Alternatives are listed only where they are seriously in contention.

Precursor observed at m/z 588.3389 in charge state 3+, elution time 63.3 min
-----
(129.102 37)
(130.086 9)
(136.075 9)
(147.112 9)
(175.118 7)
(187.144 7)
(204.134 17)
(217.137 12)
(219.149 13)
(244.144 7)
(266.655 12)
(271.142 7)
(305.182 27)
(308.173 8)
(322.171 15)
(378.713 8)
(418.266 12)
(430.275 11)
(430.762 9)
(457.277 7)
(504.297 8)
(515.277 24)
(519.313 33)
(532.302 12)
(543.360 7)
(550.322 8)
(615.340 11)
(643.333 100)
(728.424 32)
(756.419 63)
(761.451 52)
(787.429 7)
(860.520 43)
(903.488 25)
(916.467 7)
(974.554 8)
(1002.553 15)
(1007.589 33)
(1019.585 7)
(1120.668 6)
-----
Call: LRGGMQIFVK[GG]TLTGK
Match probability: 0.99
Mods: a diglycine remnant of ubiquitin on K10
Formula: C78H135N23O21S
Calculated mass: 1761.9924 Da
Error: +1.4 ppm
Intensity explained: 81%
Cleavages seen: 10 of 14
Precursor neutral mass: 1761.995 Da
Peaks accounted for:
-----
(129.102 37) "y1-H2O"
(130.086 9) "y1-NH3"
(136.075 9) "?"
(147.112 9) "y1"
(175.118 7) "?"
(187.144 7) "?"
(204.134 17) "y2"
(217.137 12) "?"
(219.149 13) "?"
(244.144 7) "?"
(266.655 12) "?"
(271.142 7) "?"
(305.182 27) "y3"
(308.173 8) "?"
(322.171 15) "b6++"
(378.713 8) "b7++"
(418.266 12) "y4"
(430.275 11) "?"
(430.762 9) "y7++"
(457.277 7) "internal K[GG]TL"
(504.297 8) "y8++"
(515.277 24) "b5"
(519.313 33) "y5"
(532.302 12) "?"
(543.360 7) "?"
(550.322 8) "?"
(615.340 11) "a6"
(643.333 100) "b6"
(728.424 32) "a7"
(756.419 63) "b7"
(761.451 52) "y6"
(787.429 7) "?"
(860.520 43) "y7"
(903.488 25) "b8"
(916.467 7) "?"
(974.554 8) "a9"
(1002.553 15) "b9"
(1007.589 33) "y8"
(1019.585 7) "?"
(1120.668 6) "y9"
-----

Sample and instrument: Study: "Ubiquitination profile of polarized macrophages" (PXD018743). Taxon: Mus musculus. The study profiles protein ubiquitination in mouse macrophages polarized by different stimuli. Macrophages treated with PBS (control), LPS (pro-inflammatory) or IL-4 (alternative stimulation) were subjected to ubiquitin-remnant (K-ε-GG) peptide enrichment and label-free LC-MS/MS, one run per condition. Recorded for this sample: material: macrophages; treatment: interleukin-4; extract: K-ε-GG ubiquitin remnant peptide enrichment. The digestion used trypsin. Acquired on Q Exactive with HCD.